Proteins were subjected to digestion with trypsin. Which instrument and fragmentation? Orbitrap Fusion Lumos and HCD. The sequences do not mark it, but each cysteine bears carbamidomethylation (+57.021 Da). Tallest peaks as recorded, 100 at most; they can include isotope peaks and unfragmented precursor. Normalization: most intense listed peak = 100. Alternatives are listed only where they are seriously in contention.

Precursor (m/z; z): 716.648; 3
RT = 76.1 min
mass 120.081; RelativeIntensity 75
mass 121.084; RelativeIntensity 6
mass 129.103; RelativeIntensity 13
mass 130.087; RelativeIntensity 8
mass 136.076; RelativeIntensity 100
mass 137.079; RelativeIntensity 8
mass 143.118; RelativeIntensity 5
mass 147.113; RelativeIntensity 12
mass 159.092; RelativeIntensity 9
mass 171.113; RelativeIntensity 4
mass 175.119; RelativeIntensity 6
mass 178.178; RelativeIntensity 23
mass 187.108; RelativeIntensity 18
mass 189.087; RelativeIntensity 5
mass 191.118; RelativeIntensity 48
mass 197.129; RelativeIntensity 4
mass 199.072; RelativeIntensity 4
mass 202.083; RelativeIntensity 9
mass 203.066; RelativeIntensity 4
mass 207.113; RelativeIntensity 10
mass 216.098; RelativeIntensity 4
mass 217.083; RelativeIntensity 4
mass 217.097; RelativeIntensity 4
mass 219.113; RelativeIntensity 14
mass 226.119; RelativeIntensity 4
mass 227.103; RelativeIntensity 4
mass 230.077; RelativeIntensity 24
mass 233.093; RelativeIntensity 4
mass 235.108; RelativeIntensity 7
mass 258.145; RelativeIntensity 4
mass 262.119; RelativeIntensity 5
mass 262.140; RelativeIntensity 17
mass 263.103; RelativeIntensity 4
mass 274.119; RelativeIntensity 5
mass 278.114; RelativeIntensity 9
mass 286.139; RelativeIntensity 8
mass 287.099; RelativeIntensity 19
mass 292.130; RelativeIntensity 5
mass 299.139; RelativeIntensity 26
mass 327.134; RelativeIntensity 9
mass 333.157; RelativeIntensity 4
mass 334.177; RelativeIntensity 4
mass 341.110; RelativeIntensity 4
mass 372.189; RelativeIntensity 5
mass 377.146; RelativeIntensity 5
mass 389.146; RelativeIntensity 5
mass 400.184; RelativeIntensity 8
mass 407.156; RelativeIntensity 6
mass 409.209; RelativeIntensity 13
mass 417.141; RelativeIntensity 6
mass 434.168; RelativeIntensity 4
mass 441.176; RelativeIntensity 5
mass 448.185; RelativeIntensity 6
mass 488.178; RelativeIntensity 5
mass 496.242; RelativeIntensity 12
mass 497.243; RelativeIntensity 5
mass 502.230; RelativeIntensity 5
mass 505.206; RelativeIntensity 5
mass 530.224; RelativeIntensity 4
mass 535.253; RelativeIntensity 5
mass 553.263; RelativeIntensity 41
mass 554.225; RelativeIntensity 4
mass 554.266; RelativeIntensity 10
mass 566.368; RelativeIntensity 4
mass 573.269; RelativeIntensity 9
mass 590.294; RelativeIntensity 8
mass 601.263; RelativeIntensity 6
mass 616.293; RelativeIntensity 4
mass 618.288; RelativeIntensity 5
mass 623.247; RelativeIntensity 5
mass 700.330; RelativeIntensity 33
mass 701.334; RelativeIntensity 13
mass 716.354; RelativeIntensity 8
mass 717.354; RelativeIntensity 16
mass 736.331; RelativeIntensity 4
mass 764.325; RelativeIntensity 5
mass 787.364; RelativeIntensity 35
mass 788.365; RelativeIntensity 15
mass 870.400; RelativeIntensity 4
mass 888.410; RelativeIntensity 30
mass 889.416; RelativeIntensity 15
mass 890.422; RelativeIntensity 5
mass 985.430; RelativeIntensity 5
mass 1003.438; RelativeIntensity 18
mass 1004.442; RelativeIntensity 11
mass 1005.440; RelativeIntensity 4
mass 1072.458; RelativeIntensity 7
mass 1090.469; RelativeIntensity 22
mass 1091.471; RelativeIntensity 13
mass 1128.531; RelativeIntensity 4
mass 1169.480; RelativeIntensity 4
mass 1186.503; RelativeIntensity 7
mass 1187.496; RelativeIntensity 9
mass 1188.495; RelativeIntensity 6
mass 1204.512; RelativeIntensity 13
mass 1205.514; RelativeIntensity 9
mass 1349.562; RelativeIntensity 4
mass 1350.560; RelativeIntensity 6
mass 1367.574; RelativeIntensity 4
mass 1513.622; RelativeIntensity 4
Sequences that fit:
1) AFNDGIYYNSDTSFGSFDK	99%
Formula: C97H130N22O34 | Intensity explained: 84% | Bonds covered: 17 of 18 | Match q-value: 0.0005 | Specificity: one end was not made by the enzyme
Identified fragments: 147.113 = y1; 262.140 = y2; 409.209 = y3; 496.242 = y4; 553.263 = y5; 700.330 = y6; 787.364 = y7; 888.410 = y8; 1003.438 = y9; 1090.469 = y10; 1204.512 = y11; 1367.574 = y12; 219.113 = b2; 333.157 = b3; 448.185 = b4; 505.206 = b5; 618.288 = b6; 129.103 = y1-H2O; 130.087 = y1-NH3; 535.253 = y5-H2O; 870.400 = y8-H2O; 985.430 = y9-H2O; 1072.458 = y10-H2O; 1186.503 = y11-H2O; 1187.496 = y11-NH3; 1349.562 = y12-H2O; 1350.560 = y12-NH3; 1513.622 = y13-NH3; 488.178 = b5-NH3; 601.263 = b6-NH3; 764.325 = b7-NH3; 191.118 = a2; 590.294 = a6; 143.118 = internal-GI-CO; 171.113 = internal-GI; 189.087 = internal-TS; 199.072 = internal-DT-H2O; 202.083 = internal-NS; 203.066 = internal-SD; 207.113 = internal-SF-CO; 217.083 = internal-DT; 217.097 = internal-SF-H2O; 230.077 = internal-ND; 235.108 = internal-SF; 262.119 = internal-FN; 263.103 = internal-FD; 274.119 = internal-SFG-H2O; 278.114 = internal-YN; 286.139 = internal-DGI; 287.099 = internal-NDG; 292.130 = internal-SFG; 299.139 = internal-YY-CO; 327.134 = internal-YY; 334.177 = internal-GIY; 377.146 = internal-FND; 400.184 = internal-NDGI; 407.156 = internal-GSFD; 434.168 = internal-FNDG; 441.176 = internal-YYN; 497.243 = internal-GIYY; 554.266 = internal-IYYN; 120.081 = imm F; 136.076 = imm Y; 121.084 = imm F M+1; 137.079 = imm Y M+1; 701.334 = y6 M+1; 788.365 = y7 M+1; 889.416 = y8 M+1; 890.422 = y8 M+2; 1004.442 = y9 M+1; 1005.440 = y9 M+2; 1091.471 = y10 M+1; 1188.495 = y11-NH3 M+1; 1205.514 = y11 M+1